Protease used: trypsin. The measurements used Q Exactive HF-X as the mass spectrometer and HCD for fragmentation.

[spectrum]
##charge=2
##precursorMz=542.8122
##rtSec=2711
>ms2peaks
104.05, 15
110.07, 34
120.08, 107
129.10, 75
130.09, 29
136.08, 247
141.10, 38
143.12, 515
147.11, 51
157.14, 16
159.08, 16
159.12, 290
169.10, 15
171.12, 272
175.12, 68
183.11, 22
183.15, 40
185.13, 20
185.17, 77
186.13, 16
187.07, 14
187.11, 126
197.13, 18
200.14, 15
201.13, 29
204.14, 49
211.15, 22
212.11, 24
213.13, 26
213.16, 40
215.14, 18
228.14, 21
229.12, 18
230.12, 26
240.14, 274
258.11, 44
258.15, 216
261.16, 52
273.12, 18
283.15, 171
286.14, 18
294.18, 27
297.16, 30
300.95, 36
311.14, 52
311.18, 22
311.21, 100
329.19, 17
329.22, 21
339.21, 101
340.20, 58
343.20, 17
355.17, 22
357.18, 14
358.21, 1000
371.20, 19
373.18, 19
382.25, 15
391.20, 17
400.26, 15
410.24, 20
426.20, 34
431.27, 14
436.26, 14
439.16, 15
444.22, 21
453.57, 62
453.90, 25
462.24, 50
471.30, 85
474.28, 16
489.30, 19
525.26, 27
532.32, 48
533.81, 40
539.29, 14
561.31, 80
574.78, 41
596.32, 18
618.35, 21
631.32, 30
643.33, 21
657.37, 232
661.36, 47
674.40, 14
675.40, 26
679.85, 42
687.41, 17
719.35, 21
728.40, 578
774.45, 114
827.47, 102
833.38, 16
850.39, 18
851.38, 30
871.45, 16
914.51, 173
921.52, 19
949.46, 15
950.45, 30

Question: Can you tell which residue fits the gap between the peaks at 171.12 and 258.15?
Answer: Observed 87.03, residue mass 87.03, matched to serine (S).

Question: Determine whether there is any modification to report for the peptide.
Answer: No reportable modification.

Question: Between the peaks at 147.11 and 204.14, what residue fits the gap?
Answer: Observed 57.03, residue mass 57.02, matched to glycine (G).

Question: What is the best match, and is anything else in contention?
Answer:
1. GLSVADALPGGK, very high, 99%

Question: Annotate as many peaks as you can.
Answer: 358.21 -> y4, 728.40 -> y8, 143.12 -> a2, 240.14 -> b3-H2O, 171.12 -> b2, 657.37 -> y7, 258.15 -> b3, 914.51 -> y10, 187.11 -> y2-NH3, 827.47 -> y9, 339.21 -> b4-H2O, 471.30 -> y5, 129.10 -> y1-H2O, 340.20 -> y4-H2O, 261.16 -> y3, 147.11 -> y1, 204.14 -> y2, 258.11 -> internal ADA, 183.15 -> internal LP-CO, 533.81 -> precursor-H2O^2, 130.09 -> y1-NH3, 201.13 -> internal LS, 212.11 -> internal PGG, 183.11 -> internal LS-H2O, 211.15 -> internal LP, 185.13 -> internal AL, 410.24 -> b5-H2O, 371.20 -> internal ADAL, 373.18 -> internal SVAD, 596.32 -> b7-H2O, 286.14 -> internal VAD, 329.19 -> y7^2, 186.13 -> y2-H2O, 157.14 -> internal AL-CO, 357.18 -> internal VADA
Likely co-fragmented peptide: DADHPLSNVIVATDR (3+, m/z 541.62): 175.12 -> y1, 187.07 -> b2, 391.20 -> y3, 439.16 -> b4, 462.24 -> y4, 561.31 -> y5, 674.40 -> y6